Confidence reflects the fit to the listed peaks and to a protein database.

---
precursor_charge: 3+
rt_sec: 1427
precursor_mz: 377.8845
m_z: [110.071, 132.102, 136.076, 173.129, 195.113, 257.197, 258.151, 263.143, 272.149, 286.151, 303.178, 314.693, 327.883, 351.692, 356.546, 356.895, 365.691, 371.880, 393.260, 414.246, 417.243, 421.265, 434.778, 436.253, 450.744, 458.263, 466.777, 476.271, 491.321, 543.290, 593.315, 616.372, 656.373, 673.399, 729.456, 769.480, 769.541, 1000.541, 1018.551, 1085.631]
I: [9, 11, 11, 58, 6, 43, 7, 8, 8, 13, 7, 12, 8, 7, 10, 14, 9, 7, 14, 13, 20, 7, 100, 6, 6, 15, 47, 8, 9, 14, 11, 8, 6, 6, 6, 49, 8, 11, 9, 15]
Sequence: REKEIKSEL (99%)
Modified residues: none | Chemical formula: C48H86N14O17 | Error: +1.9 ppm | Species: Homo sapiens | Observed mass: 1130.632 Da
Assigned peaks: 132.102 y1, 263.143 b4-H2O²⁺, 272.149 b4²⁺, 286.151 b2, 371.880 precursor-H2O³⁺, 414.246 b3, 436.253 b7²⁺, 458.263 y4-H2O, 476.271 y4, 543.290 b4, 656.373 b5, 1000.541 b8

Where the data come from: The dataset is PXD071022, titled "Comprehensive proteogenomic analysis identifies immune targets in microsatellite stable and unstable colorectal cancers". Source species: Homo sapiens. Sample conditions: material: primary tumor tissue (colon); clinical group: colorectal adenocarcinoma; extract: HLA class I peptides (W6/32 immunoprecipitation). No protease step here; the peptides were measured undigested. The experiment used Orbitrap Ascend as its mass spectrometer.